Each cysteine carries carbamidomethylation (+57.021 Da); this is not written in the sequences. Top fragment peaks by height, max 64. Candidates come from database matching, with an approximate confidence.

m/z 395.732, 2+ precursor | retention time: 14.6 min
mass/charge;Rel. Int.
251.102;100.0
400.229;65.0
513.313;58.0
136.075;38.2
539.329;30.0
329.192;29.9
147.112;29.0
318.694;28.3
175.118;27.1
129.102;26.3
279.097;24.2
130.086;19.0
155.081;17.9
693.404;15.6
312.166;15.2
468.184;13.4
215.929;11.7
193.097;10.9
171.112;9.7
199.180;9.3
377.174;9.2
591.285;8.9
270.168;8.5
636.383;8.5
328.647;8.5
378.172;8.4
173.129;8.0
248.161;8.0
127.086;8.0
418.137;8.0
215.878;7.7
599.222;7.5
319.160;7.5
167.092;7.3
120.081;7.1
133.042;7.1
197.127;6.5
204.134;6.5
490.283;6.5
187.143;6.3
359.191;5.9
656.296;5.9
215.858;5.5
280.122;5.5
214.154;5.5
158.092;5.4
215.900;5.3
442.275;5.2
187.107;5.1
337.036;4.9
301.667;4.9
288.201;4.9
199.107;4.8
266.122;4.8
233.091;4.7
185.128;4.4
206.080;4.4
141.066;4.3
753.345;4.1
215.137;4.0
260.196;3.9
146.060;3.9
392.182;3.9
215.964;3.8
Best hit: PGPPGPIR (0.99)
PTMs: none
Chemical formula: C36H59N11O9
Intensity explained: 19%
Bonds covered: 6 of 7
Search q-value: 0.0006
From protein: Titin (Ttn, A2ASS6)
Location: 27277-27284
Taxon: Mus musculus
Neutral mass: 789.449 Da
Marked peaks:
y5 539.329
y6^2+ 318.694
y1 175.118
b2 155.081
y7 693.404
y5^2+ 270.168
y6 636.383
a2 127.086
y1-NH3 158.092
y4 442.275
y2 288.201

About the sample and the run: Source species: Mus musculus. Recorded for this sample: material: prostate tissue small extracellular vesicles; extract: ultracentrifugation with iodixanol density cushion. Digestion of the proteins employed trypsin. Tandem mass spectra were obtained on Q Exactive HF by means of HCD fragmentation.